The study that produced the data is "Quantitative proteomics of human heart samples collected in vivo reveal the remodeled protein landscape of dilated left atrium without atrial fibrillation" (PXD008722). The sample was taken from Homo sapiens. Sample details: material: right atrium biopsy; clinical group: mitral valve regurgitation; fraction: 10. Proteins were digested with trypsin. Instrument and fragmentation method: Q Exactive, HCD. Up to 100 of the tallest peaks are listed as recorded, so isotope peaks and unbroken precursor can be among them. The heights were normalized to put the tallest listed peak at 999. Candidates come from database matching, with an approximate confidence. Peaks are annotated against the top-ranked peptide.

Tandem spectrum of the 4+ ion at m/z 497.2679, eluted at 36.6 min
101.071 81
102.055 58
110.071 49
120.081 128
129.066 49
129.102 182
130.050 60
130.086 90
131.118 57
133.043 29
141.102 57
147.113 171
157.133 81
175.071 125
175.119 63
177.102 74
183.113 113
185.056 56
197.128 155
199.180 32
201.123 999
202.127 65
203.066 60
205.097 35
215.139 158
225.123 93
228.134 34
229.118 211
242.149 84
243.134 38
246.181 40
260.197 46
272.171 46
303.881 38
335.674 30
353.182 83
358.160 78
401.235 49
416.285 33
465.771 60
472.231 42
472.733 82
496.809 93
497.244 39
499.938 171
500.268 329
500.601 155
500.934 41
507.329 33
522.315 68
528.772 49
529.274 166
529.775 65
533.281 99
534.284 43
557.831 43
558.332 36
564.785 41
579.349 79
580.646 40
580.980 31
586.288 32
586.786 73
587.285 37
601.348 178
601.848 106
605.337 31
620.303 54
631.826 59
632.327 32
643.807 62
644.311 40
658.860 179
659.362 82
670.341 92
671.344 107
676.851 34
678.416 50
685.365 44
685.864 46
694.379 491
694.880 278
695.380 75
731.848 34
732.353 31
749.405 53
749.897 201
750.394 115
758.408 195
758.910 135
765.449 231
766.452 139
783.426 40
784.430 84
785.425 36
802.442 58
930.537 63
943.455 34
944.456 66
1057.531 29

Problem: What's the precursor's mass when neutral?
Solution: Neutral mass = 4 × (m/z − 1.00728) = 1985.042 Da.

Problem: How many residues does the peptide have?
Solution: The peptide is 18 residues long.

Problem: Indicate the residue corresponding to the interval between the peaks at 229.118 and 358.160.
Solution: The peaks are 129.042 apart, matching glutamate (E) with residue mass 129.043.

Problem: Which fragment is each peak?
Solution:
y1	147.113
y2	260.197
y7	802.442
y8	930.537
y8^2+	465.771
y9^2+	522.315
y10^2+	557.831
y11^2+	601.348
y11^3+	401.235
y12^2+	658.860
y13^2+	694.379
y14^2+	758.408
b2	229.118
b3	358.160
b6	670.341
y1-H2O	129.102
y1-NH3	130.086
y7-H2O	784.430
y13-NH3^2+	685.864
y14-H2O^2+	749.405
y14-NH3^2+	749.897
a2	201.123
internal DS-CO	175.071
internal DS-H2O	185.056
internal DS	203.066
internal LE-CO	215.139
internal LE-H2O	225.123
internal LQ	242.149
internal LE	243.134
immonium Q	101.071
immonium E	102.055
a2 iso1	202.127
y10^2+ iso1	558.332
y11^2+ iso1	601.848
y12^2+ iso1	659.362
y13^2+ iso1	694.880
y13^2+ iso2	695.380
y14-NH3^2+ iso1	750.394
y14^2+ iso1	758.910

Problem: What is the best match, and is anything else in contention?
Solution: DLELQADSAIKGREEAIK
Certainty: 0.99

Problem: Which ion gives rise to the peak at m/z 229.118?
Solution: Peak m/z 229.118 -> b2: the first 2 residues (DL), charge 1+.

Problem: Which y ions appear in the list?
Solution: y1, y2, y7, y8, y9, y10, y11, y12, y13 and y14.

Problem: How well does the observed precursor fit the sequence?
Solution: We calculate m/z 497.2680, so the error is -0.2 ppm.

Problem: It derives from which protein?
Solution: Myosin-11 (MYH11, P35749), residues 1628 to 1645.